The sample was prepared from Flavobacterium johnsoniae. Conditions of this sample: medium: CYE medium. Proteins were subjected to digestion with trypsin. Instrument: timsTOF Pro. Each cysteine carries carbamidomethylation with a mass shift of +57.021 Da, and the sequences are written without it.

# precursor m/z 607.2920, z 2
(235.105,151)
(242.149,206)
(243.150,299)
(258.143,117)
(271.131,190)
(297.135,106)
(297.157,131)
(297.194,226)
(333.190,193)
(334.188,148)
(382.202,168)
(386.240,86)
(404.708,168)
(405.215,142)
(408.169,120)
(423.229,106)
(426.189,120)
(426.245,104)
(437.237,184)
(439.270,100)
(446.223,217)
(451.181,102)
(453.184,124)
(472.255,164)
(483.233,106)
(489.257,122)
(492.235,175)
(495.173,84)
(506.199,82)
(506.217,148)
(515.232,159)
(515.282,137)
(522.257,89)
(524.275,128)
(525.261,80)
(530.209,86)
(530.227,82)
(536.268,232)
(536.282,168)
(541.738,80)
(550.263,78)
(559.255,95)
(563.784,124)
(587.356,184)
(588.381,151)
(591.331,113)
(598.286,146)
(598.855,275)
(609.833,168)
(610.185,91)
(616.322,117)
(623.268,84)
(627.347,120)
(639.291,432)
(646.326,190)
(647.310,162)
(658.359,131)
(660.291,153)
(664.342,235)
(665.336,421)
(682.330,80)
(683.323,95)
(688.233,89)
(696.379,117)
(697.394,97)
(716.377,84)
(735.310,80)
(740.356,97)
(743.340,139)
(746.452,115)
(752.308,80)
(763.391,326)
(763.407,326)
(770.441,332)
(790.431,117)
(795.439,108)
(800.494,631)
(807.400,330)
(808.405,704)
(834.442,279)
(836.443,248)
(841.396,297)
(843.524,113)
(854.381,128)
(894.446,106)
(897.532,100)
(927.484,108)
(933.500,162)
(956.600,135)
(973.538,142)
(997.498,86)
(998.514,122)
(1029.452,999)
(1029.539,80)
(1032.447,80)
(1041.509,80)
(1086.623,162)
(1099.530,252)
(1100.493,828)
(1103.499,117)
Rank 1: IAGMTTDTEFK
ID confidence: 99%
Mods: none
Error: -0.2 ppm
Cleavages seen: 8 of 10
Protein: Glucose/arabinose dehydrogenase, beta-propeller fold (SAMN05444388_104278, A0A1M5MSB1)
Organism: Flavobacterium johnsoniae
Neutral mass: 1212.569 Da
Residues whose order the peaks leave open: E9-K11
Explained peaks: 242.149 -> b(3), 405.215 -> y(3)-18, 423.229 -> y(3), 506.217 -> y(9)-18^2, 515.232 -> y(9)^2, 524.275 -> y(4), 541.738 -> y(10)-18^2, 598.286 -> precursor-18^2, 639.291 -> y(5), 740.356 -> y(6), 841.396 -> y(7), 1029.452 -> y(9), 1100.493 -> y(10)
Likely also present: SEYAVQLM[+15.9949]EK [z=2] - 451.181 -> b(4), 763.407 -> y(6), 834.442 -> y(7), 997.498 -> y(8)